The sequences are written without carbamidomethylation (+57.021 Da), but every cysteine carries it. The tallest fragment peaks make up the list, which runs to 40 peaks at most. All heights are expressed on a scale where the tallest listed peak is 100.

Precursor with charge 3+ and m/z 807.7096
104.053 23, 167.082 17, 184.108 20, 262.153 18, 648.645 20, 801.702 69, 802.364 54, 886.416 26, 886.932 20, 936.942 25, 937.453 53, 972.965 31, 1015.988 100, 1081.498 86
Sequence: QMMSATAQNREPESVEQLESR
Posterior probability: 90%
Modified residues: none
Chemical formula: C96H161N31O38S2
Monoisotopic mass: 2420.1060 Da
Precursor mass error: +0.4 ppm
Share of listed intensity explained: 62%
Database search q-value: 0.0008
Taxon: Homo sapiens
Order taken from the database: Q1-M2, S4-A5, A7-E19, S20-R21
Assignments:
mz,ion
1015.988,y18^2
1081.498,y19^2
801.702,p-H2O^3
886.416,y15^2
936.942,y16^2
104.053,imm(M)
262.153,y2

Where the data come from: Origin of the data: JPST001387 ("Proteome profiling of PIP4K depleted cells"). Species sampled: Homo sapiens. Sample conditions: strain: U2OS; material: cells. The protein sample was treated with trypsin for digestion. The mass spectrometer was Q Exactive.